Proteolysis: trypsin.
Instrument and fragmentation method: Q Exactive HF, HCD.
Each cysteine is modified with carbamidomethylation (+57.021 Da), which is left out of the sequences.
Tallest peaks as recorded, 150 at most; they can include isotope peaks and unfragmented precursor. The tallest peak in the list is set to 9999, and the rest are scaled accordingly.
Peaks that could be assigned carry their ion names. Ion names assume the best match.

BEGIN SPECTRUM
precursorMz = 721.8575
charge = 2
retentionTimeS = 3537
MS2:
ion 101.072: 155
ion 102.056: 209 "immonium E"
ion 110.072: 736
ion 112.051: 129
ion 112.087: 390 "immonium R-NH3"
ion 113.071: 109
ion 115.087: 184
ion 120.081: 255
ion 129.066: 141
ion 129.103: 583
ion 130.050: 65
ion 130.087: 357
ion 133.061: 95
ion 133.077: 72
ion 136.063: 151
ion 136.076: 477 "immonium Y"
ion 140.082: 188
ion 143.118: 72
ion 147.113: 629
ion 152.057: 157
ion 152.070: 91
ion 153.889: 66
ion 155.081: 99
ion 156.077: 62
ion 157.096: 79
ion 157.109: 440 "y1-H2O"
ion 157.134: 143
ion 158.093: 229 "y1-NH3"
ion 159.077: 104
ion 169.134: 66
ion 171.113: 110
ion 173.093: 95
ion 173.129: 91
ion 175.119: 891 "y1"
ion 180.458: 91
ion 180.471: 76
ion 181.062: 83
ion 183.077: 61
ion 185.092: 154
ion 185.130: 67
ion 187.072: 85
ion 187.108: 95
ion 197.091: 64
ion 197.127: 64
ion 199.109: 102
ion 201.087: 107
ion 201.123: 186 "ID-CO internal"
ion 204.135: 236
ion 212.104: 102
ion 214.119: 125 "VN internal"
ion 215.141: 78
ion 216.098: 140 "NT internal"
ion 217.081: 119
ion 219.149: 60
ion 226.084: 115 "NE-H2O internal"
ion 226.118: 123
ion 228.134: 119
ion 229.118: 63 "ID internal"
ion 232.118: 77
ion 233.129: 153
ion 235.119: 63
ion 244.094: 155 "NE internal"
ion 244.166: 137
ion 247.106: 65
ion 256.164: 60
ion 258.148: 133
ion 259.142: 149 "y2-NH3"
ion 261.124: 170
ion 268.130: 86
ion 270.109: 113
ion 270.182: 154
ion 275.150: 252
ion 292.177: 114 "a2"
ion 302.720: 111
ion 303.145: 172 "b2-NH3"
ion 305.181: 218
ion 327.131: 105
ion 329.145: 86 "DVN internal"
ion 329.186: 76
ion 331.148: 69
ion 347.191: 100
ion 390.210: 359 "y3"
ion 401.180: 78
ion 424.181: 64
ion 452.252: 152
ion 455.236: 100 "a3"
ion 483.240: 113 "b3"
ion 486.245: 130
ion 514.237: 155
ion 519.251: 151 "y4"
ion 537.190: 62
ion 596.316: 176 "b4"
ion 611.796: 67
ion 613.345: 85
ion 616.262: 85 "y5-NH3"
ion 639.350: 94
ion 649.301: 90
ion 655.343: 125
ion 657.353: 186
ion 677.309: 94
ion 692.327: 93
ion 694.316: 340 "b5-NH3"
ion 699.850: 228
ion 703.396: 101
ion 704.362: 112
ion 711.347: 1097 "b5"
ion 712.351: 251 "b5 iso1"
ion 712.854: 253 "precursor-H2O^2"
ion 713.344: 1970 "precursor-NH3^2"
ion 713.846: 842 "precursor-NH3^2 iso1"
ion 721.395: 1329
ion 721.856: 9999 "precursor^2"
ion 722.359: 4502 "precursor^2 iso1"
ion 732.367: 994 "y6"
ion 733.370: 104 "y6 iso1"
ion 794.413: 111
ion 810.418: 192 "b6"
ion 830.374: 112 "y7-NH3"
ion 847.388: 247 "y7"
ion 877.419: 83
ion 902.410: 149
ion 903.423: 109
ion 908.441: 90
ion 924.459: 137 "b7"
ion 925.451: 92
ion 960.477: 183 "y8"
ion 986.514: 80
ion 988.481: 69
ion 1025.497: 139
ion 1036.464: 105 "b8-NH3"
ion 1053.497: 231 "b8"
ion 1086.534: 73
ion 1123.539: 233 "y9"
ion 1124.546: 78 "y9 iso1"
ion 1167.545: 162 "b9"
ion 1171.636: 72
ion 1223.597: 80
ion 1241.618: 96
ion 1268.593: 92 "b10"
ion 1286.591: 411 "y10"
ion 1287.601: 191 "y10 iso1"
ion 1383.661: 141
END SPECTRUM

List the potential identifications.
RYYIDVNENTR 0.99

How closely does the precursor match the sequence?
With a calculated m/z of 721.8548, the error comes to +3.8 ppm.